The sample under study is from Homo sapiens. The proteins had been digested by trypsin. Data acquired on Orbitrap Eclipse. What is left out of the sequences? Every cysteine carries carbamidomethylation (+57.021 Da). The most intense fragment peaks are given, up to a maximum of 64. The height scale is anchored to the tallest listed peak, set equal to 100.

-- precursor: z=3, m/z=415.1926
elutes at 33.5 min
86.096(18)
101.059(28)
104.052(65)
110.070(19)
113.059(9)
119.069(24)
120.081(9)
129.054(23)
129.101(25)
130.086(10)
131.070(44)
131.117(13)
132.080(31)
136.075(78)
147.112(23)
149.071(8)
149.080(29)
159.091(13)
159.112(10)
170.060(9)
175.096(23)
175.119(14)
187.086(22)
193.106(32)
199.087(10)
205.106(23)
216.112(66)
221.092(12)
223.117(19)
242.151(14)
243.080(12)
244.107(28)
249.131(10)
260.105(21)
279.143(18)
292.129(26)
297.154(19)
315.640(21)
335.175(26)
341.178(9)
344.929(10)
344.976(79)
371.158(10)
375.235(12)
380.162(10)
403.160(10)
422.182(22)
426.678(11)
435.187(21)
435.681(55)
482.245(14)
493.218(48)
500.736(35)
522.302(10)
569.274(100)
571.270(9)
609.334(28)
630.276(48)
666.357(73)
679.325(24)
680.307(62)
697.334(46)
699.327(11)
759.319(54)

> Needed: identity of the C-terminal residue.
Arginine, i.e. R.

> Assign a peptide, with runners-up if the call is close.
GWLQEHACSR - high

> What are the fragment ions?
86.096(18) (L/I immonium)
101.059(28) (unknown)
104.052(65) (unknown)
110.070(19) (H immonium)
113.059(9) (unknown)
119.069(24) (unknown)
120.081(9) (unknown)
129.054(23) (unknown)
129.101(25) (unknown)
130.086(10) (unknown)
131.070(44) (unknown)
131.117(13) (unknown)
132.080(31) (unknown)
136.075(78) (unknown)
147.112(23) (unknown)
149.071(8) (unknown)
149.080(29) (unknown)
159.091(13) (W immonium)
159.112(10) (unknown)
170.060(9) (unknown)
175.096(23) (unknown)
175.119(14) (y1)
187.086(22) (unknown)
193.106(32) (unknown)
199.087(10) (unknown)
205.106(23) (unknown)
216.112(66) (a2)
221.092(12) (unknown)
223.117(19) (unknown)
242.151(14) (unknown)
243.080(12) (unknown)
244.107(28) (b2)
249.131(10) (unknown)
260.105(21) (unknown)
279.143(18) (unknown)
292.129(26) (unknown)
297.154(19) (unknown)
315.640(21) (y5^2)
335.175(26) (unknown)
341.178(9) (unknown)
344.929(10) (unknown)
344.976(79) (unknown)
371.158(10) (y6-H2O^2)
375.235(12) (unknown)
380.162(10) (y6^2)
403.160(10) (unknown)
422.182(22) (y3)
426.678(11) (unknown)
435.187(21) (y7-H2O^2)
435.681(55) (y7-NH3^2)
482.245(14) (unknown)
493.218(48) (y4)
500.736(35) (y8^2)
522.302(10) (unknown)
569.274(100) (unknown)
571.270(9) (unknown)
609.334(28) (unknown)
630.276(48) (y5)
666.357(73) (unknown)
679.325(24) (unknown)
680.307(62) (unknown)
697.334(46) (unknown)
699.327(11) (unknown)
759.319(54) (y6)

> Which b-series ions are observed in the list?
b2.

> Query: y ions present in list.
y1, y3, y4, y5, y6 and y8.